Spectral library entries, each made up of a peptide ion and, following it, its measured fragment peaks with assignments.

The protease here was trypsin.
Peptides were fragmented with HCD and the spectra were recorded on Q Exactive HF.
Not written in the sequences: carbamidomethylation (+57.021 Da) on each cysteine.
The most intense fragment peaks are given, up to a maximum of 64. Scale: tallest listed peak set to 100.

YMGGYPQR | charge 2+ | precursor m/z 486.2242
120.081 ... 10, 127.050 ... 2, 129.066 ... 3, 129.102 ... 36, 130.086 ... 8
136.076 ... 100 (Imm-Y), 141.102 ... 5, 143.118 ... 6, 147.044 ... 3, 147.113 ... 11
157.134 ... 3, 158.093 ... 4 (y1-NH3), 164.070 ... 3, 169.097 ... 4, 171.113 ... 3
171.149 ... 3, 172.071 ... 2, 173.129 ... 4, 174.091 ... 6, 175.119 ... 26 (y1)
183.112 ... 4, 185.165 ... 2, 186.124 ... 5, 187.145 ... 2, 197.128 ... 3
201.124 ... 4, 203.103 ... 2, 215.139 ... 2, 219.113 ... 91, 221.129 ... 3
222.094 ... 2, 226.119 ... 8 (PQ internal), 229.118 ... 2, 231.097 ... 3, 235.108 ... 5
240.098 ... 2, 240.135 ... 3, 243.144 ... 2, 244.130 ... 2, 247.109 ... 2
267.116 ... 49 (a2), 286.151 ... 3 (y2-NH3), 288.203 ... 3, 295.111 ... 3 (b2), 340.199 ... 2
366.178 ... 3, 381.160 ... 3, 383.204 ... 19 (y3-NH3), 387.228 ... 4, 400.231 ... 17 (y3)
442.281 ... 5, 563.299 ... 4 (y4), 620.316 ... 9 (y5), 628.345 ... 2, 637.343 ... 3
646.341 ... 3, 660.310 ... 3 (y6-NH3), 677.337 ... 99 (y6), 717.383 ... 3, 731.384 ... 3
742.382 ... 3, 745.428 ... 3, 808.378 ... 26 (y7), 857.408 ... 2
How sure: 99%

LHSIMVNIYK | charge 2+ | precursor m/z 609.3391
120.081 ... 8, 129.102 ... 100 (y1-H2O), 129.115 ... 3, 130.086 ... 15 (y1-NH3), 136.076 ... 38 (Imm-Y)
143.118 ... 3, 147.113 ... 27 (y1), 166.061 ... 33, 169.134 ... 8, 173.129 ... 9
175.119 ... 11, 178.134 ... 9, 200.140 ... 8, 201.124 ... 9, 204.134 ... 3
212.103 ... 5, 214.119 ... 3, 215.140 ... 3, 216.098 ... 6, 217.137 ... 6
223.155 ... 16 (a2), 225.099 ... 8, 226.082 ... 5, 228.135 ... 6, 228.617 ... 4
228.647 ... 3, 231.117 ... 3, 234.124 ... 25, 242.186 ... 3, 244.093 ... 12
251.150 ... 57 (b2), 251.182 ... 4, 254.150 ... 5, 283.140 ... 4, 310.177 ... 17 (y2)
320.171 ... 5 (b3-H2O), 322.188 ... 5, 332.162 ... 5 (SIM internal), 338.182 ... 7 (b3), 345.154 ... 4
357.176 ... 4, 420.203 ... 3, 423.260 ... 4 (y3), 431.229 ... 4 (SIMV internal), 458.244 ... 3 (IMVN internal)
537.304 ... 6 (y4), 545.273 ... 3, 568.284 ... 3, 581.267 ... 3, 582.283 ... 3
681.371 ... 3 (b6), 682.342 ... 4, 694.348 ... 7, 767.412 ... 5 (y6), 778.402 ... 4
795.417 ... 8 (b7), 807.430 ... 6, 874.479 ... 3, 880.504 ... 3 (y7), 944.498 ... 4
945.514 ... 3, 967.538 ... 11, 1226.635 ... 7, 1227.624 ... 4
How sure: 99%